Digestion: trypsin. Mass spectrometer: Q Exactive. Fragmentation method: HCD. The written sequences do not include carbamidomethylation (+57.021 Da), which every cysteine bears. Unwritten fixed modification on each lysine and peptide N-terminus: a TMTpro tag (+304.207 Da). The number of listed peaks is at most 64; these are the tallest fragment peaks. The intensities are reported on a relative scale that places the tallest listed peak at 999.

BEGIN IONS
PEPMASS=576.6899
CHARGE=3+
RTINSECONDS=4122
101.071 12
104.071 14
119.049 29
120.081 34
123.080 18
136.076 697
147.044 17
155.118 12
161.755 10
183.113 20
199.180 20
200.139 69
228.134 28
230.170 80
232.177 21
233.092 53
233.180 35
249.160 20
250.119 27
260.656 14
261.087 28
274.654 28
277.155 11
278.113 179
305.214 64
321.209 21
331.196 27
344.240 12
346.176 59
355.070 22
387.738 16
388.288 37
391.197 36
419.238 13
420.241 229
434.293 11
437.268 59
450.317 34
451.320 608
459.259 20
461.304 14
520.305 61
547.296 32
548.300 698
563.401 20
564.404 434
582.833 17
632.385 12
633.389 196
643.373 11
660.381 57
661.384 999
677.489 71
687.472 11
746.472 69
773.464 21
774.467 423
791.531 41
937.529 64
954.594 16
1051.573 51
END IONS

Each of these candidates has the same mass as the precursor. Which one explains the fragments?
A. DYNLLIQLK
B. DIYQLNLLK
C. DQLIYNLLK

DQLIYNLLK, listed as C. Matched fragment ions of the b and y series: 3 for A, 7 for B and 11 for C.

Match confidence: 99%
Peak annotations:
imm. Q	101.07
imm. Y	136.08
int. NL-CO	200.14
int. NL	228.13
int. IY-CO	249.16
int. YN-CO	250.12
int. IY	277.16
int. YN	278.11
whole tag	305.21
int. IYN	391.20
b1	420.24
y1-NH3	434.29
y1	451.32
a2	520.31
b2	548.30
y2	564.40
a3	633.39
b3-H2O	643.37
b3	661.38
y3	677.49
a4	746.47
b4	774.47
y4	791.53
b5	937.53
y5	954.59
b6	1051.57